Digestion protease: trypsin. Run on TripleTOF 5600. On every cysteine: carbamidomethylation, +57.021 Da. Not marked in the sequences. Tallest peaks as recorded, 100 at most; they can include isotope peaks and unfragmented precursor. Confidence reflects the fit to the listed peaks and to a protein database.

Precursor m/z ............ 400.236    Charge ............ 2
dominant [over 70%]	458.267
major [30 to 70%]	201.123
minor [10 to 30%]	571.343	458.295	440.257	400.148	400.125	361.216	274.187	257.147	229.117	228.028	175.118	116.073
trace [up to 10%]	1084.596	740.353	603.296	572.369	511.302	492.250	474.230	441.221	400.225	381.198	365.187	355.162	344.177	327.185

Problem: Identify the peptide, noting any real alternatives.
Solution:
1. EVLPSVR	0.99

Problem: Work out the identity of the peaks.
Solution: y1 at 175.118; y2 at 274.187; y3 at 361.216; y4 at 458.267; y5 at 571.343; b2 at 229.117; y4-H2O at 440.257; a2 at 201.123